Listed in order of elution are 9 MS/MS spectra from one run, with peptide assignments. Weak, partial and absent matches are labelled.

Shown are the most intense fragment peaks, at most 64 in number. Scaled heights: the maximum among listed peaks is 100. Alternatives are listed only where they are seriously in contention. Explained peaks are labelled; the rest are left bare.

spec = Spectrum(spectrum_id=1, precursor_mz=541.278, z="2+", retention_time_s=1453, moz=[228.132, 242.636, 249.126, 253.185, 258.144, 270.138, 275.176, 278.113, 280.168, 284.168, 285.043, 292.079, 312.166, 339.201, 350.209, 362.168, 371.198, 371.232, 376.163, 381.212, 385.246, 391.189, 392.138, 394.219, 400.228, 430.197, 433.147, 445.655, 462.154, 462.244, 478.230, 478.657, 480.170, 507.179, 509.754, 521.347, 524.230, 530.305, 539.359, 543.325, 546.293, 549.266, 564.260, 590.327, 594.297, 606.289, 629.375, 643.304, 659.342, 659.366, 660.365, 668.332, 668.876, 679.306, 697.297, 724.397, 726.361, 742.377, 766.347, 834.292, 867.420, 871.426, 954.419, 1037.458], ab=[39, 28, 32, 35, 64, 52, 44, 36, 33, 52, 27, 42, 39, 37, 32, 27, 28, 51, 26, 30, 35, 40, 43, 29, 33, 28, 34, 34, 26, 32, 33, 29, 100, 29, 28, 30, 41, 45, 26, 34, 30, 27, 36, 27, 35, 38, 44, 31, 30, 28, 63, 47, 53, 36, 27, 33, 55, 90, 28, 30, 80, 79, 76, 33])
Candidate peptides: no confident match
Precursor neutral mass: 1080.541 Da

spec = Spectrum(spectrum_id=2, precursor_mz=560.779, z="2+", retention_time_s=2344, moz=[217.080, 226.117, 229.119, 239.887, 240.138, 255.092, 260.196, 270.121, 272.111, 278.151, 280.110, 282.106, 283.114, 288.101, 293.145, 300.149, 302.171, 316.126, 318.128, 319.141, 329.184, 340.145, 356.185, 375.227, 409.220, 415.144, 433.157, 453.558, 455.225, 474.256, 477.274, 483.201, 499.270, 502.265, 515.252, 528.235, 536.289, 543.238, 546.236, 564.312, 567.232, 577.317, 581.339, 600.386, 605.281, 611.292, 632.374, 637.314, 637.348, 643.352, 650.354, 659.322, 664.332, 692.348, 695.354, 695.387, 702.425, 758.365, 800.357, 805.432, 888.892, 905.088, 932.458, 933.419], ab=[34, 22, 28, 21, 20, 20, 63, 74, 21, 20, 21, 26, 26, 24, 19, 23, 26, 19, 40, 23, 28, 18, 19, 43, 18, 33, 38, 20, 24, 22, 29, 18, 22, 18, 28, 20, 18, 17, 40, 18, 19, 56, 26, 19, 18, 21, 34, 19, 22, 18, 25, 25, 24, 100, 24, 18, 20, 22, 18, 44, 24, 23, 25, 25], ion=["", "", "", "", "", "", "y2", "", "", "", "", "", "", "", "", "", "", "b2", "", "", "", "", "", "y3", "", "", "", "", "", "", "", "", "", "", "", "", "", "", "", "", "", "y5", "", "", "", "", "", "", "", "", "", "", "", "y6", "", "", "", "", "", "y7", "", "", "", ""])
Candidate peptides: {"EWLDTTDIK": "medium"}
Precursor neutral mass: 1119.543 Da

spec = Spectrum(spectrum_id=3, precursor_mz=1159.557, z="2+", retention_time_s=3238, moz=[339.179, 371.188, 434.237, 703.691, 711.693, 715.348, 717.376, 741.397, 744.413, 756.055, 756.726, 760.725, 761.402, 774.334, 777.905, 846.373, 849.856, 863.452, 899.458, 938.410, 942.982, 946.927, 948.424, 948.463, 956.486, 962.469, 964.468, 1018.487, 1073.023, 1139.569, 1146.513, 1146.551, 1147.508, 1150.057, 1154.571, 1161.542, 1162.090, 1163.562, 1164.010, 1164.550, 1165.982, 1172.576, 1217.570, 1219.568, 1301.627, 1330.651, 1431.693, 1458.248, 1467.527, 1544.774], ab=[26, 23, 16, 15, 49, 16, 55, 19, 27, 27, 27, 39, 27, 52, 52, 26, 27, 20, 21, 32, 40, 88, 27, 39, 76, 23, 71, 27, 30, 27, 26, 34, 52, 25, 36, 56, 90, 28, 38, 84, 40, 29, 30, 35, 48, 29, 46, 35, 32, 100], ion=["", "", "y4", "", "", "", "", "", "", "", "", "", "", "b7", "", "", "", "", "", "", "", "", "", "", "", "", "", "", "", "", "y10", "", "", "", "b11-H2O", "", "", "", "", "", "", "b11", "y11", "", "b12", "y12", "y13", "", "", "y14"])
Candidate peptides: {"SSMEPEIITIAEPEVEESATR": "fairly high"}
Mods: none
Calculated monoisotopic mass: 2317.0995 Da
Precursor neutral mass: 2317.099 Da

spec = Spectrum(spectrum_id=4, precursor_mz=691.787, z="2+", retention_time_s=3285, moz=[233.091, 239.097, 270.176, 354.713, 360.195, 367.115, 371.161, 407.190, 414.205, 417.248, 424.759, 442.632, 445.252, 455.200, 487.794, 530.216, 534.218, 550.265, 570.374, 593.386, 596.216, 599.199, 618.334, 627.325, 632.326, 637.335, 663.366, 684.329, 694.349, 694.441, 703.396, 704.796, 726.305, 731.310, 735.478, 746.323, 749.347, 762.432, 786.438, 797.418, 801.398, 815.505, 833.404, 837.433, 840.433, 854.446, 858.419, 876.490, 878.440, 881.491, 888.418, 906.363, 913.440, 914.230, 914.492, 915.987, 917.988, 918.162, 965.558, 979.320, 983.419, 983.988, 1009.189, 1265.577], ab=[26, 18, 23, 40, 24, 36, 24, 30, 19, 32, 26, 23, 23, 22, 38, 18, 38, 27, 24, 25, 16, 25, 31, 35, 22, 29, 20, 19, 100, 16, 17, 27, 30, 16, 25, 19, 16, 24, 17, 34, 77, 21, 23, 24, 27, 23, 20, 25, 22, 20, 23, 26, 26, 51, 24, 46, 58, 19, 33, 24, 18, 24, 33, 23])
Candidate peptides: none found
Precursor neutral mass: 1381.559 Da

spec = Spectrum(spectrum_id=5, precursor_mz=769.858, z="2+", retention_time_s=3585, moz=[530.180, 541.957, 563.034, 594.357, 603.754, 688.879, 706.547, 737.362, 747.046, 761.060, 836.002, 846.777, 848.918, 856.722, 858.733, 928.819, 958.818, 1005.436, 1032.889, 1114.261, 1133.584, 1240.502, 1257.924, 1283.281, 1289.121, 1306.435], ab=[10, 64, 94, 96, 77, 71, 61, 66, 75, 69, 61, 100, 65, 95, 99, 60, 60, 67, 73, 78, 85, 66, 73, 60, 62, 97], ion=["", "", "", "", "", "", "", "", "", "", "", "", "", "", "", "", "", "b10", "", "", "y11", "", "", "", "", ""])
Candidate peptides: {"MGGC(cam)VSTPKSC(cam)VGAK": "low"}
Precursor neutral mass: 1537.701 Da

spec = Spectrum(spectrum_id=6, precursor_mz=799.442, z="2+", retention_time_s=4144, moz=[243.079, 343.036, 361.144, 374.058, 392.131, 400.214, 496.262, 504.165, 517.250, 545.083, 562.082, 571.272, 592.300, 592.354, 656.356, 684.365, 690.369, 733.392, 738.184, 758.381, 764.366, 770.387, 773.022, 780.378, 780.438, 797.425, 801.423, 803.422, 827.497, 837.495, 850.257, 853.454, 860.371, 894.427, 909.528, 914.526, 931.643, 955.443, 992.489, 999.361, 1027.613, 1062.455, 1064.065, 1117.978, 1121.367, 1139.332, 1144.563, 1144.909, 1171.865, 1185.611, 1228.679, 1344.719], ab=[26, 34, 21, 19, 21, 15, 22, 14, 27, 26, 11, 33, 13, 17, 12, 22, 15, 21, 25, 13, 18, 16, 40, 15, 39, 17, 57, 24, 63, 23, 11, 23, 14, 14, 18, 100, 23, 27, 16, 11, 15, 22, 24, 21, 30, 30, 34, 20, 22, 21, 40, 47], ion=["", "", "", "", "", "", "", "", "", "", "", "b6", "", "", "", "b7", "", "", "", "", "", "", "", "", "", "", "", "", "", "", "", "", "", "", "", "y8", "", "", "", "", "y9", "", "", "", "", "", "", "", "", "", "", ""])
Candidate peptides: {"SSIGPELEVNSKPLK": "very low"}
Precursor neutral mass: 1596.869 Da

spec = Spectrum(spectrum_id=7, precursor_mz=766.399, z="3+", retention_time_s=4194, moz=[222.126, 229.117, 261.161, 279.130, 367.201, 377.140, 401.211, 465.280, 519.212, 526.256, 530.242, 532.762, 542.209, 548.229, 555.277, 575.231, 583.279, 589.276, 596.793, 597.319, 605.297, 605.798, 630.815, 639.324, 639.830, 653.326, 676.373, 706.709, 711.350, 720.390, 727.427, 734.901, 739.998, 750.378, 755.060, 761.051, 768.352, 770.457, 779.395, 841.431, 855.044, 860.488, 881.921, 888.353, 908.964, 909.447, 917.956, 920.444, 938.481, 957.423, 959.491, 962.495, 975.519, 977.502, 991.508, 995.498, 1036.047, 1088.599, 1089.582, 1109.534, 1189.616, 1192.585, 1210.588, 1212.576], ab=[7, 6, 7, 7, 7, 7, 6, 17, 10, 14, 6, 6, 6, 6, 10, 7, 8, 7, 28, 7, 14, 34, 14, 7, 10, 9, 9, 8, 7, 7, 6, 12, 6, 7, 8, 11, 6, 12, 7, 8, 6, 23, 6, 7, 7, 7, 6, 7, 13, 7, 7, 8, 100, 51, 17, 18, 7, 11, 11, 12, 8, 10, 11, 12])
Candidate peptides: unidentified
Precursor neutral mass: 2296.175 Da

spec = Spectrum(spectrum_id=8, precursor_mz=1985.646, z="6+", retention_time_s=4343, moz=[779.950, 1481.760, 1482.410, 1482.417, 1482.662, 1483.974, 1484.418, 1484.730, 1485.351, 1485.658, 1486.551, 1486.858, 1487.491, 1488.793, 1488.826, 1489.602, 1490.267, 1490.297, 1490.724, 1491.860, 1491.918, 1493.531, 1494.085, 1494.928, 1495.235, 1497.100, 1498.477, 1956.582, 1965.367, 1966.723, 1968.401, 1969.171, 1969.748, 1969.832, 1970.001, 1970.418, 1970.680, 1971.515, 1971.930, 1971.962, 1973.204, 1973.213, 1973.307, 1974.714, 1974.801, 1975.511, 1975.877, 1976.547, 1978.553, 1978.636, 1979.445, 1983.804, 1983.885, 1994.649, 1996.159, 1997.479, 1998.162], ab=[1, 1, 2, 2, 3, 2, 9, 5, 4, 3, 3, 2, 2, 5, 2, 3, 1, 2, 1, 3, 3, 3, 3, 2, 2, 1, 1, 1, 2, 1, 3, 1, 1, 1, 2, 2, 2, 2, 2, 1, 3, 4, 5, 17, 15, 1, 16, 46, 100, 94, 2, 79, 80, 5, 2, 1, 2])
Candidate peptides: unknown
Precursor neutral mass: 11907.832 Da

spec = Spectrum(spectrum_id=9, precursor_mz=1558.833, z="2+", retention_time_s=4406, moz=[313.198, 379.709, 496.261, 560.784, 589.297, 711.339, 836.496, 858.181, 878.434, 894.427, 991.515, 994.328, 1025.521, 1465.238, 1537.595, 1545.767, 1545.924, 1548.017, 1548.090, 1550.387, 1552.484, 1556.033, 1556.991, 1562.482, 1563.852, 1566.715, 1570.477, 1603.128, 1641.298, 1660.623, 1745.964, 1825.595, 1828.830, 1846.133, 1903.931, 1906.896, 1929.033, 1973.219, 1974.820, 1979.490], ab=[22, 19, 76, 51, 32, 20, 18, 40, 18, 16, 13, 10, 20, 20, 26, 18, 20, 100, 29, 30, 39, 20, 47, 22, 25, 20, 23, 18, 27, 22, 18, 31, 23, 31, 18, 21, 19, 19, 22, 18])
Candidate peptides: unknown
Precursor neutral mass: 3115.651 Da

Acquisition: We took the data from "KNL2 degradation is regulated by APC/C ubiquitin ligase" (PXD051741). Organism(s): Arabidopsis thaliana. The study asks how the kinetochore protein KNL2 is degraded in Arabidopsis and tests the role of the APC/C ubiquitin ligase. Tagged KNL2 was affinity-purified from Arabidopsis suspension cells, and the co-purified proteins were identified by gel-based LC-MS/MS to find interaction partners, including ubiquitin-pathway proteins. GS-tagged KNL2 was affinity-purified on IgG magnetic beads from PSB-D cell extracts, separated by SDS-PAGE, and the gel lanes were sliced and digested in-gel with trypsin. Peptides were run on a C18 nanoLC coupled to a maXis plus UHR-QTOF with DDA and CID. Sample conditions: extract: IgG bead affinity purification, in-gel tryptic digest. Digestion enzyme: trypsin. For these measurements the instrument was maXis.